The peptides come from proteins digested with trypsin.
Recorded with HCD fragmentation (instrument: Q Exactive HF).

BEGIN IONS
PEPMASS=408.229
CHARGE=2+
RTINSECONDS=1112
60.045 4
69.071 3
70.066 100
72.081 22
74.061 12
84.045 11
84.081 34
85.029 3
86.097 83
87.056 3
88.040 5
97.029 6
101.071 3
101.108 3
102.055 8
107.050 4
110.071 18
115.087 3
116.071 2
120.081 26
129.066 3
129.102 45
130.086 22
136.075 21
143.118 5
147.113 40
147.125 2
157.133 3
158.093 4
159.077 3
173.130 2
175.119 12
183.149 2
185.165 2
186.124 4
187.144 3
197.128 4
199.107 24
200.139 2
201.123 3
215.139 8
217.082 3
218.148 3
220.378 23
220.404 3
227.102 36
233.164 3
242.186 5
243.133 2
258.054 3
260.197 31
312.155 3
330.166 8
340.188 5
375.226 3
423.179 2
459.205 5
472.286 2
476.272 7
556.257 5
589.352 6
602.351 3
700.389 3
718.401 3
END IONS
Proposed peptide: PEITDLK, firm
Modifications: none
Elemental formula: C36H62N8O13
Theoretical neutral mass: 814.4436 Da
Matched intensity: 72%
Specificity: one end was not made by the enzyme
Order taken from the database: none
Ion assignments:
147.11: y(1)
260.20: y(2)
375.23: y(3)
476.27: y(4)
589.35: y(5)
718.40: y(6)
227.10: b(2)
340.19: b(3)
556.26: b(5)
129.10: y(1)-18
130.09: y(1)-17
242.19: y(2)-18
700.39: y(6)-18
199.11: a(2)
187.14: internal IT-28
197.13: internal IT-18
215.14: internal IT
217.08: internal TD
243.13: internal EI
312.16: internal ITD-18
330.17: internal ITD
459.21: internal EITD
70.07: Imm-P
74.06: Imm-T
84.05: Imm-E-18
84.08: Imm-K-17
86.10: Imm-L/I
88.04: Imm-D
101.11: Imm-K
102.06: Imm-E